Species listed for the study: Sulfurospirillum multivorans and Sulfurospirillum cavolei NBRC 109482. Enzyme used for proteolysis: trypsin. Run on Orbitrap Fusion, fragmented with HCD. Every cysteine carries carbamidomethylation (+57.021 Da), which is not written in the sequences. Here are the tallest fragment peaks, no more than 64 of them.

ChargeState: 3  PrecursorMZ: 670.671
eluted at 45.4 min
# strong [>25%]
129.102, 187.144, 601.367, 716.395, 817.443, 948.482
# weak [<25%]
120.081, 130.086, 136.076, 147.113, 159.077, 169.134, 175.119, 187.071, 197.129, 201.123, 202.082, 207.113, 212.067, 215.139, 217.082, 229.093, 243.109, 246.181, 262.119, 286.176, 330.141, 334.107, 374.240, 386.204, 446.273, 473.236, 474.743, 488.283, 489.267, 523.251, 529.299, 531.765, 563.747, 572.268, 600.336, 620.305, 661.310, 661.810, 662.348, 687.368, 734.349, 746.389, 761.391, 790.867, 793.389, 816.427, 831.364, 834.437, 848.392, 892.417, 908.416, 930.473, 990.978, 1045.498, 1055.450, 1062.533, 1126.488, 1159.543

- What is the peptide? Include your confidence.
  TLKGEASFNNMTDINGAVK (prob. 99%)

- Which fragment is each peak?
  y8 817.443
a2 187.144
y7 716.395
y1-H2O 129.102
b9 948.482
y6 601.367
y5 488.283
b2 215.139
b10 1062.533
b7 687.368
y1 147.113
b8 834.437
y4 374.240
b6 600.336
b10-NH3 1045.498
b10++ 531.765
Imm-F 120.081
y2 246.181
int NN 229.093
b5 529.299
y1-NH3 130.086
b10-NH3++ 523.251
int NGA 243.109
int FN 262.119
b9++ 474.743
int KGEA 386.204
y11-NH3 1159.543
int AS 159.077
b9-H2O 930.473
b2-H2O 197.129
int TD 217.082
int GE 187.071
b8-H2O 816.427

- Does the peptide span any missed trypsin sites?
  Yes, 1: after K3.